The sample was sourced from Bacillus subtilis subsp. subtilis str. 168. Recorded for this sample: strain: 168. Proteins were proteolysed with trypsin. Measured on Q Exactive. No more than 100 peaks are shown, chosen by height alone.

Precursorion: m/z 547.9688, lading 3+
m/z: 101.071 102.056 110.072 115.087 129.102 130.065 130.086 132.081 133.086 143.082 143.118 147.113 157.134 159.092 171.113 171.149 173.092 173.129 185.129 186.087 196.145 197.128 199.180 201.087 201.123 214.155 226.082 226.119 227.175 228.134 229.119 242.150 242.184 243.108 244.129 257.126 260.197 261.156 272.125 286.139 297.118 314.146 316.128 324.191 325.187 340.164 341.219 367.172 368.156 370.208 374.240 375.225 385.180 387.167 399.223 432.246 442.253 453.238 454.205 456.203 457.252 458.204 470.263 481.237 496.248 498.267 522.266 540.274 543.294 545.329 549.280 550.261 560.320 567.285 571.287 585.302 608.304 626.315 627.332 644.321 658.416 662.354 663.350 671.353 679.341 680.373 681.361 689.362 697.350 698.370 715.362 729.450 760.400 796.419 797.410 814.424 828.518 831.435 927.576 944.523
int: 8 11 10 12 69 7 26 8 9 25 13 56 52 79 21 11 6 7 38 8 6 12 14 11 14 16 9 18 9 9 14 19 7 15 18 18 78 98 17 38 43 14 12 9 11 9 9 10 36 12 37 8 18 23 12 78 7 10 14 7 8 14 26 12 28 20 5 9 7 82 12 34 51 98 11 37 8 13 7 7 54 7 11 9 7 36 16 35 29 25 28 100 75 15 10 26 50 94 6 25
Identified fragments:
b6-H2O+ 567.285
y2+ 261.156
y7+ 831.435
W immonium 159.092
y6+ 760.400
y1-H2O+ 129.102
y1+ 147.113
internal AL-CO 157.134
y4+ 560.320
b3-NH3+ 297.118
internal AL 185.129
y3+ 374.240
b6+ 585.302
b7-H2O+ 680.373
b4-NH3+ 368.156
y5+ 689.362
y1-NH3+ 130.086
internal AA 143.082
y8+ 944.523
internal AEW 387.167
b5+ 498.267
b4+ 385.180
internal NAA 257.126
y2-NH3+ 244.129
internal AAE 272.125
b7-NH3+ 681.361
b2+ 243.108
b3+ 314.146
internal LS 201.123
internal IL-CO 199.180
internal AAEW 458.204
internal EW 316.128
internal NAAL 370.208
internal AA-CO 115.087
b5-NH3+ 481.237
internal AE 201.087
E immonium 102.056
b4-H2O+ 367.172
b2-NH3+ 226.082
y5-H2O+ 671.353
internal IL 227.175
internal LN 228.134
a1+ 101.071
internal NA 186.087
y4-NH3+ 543.294
internal LS-CO 173.129
internal AE-CO 173.092
First choice: QNAALSILAAEWLNK
Posterior probability: 0.99
Elemental formula: C74H120N20O22 | Monoisotopic mass: 1640.8886 Da | Mass error: -2.5 ppm | Share of listed intensity explained: 56% | Bond coverage: 13 of 14 | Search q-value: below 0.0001 | Protein match: Dihydrofolate synthase/folylpolyglutamate synthase (folC, Q05865) | Position in protein: 265-279 | Observed mass: 1640.885 Da | Stretches of unproven order: Q1-N2